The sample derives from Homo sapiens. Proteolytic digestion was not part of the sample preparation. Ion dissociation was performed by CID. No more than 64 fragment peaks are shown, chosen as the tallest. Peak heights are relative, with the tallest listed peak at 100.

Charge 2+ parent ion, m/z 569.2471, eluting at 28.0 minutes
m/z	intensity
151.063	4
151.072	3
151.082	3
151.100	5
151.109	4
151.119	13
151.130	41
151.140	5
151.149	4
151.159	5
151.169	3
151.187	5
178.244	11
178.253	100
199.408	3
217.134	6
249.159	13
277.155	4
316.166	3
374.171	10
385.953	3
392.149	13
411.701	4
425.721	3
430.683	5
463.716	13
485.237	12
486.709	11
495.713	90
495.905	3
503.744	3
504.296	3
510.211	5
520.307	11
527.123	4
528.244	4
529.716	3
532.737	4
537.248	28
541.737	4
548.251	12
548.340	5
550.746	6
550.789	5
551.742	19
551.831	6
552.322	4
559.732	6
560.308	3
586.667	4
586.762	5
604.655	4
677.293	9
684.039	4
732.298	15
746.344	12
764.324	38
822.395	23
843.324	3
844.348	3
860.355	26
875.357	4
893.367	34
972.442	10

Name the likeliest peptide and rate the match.
FPESERPEM[+15.9949]
Probability: 99%

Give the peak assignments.
495.713: y8++, 764.324: y6, 893.367: y7, 537.248: precursor-CH4SO++, 463.716: y8-CH4SO++, 392.149: y3, 746.344: b6, 548.251: y4, 486.709: y8-H2O++, 972.442: b8, 374.171: b3, 677.293: y5, 217.134: a2, 875.357: y7-H2O

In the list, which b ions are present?
b3, b6 and b8.

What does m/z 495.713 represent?
The ion observed at m/z 495.713 is y8++. It represents the last 8 residues (PESERPEM), charge 2+.

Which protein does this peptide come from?
Poly(U)-binding-splicing factor PUF60 (PUF60, Q9UHX1), residues 425 to 433.

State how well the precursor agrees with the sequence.
m/z calculated: 569.2477. Resulting error: -1.0 ppm.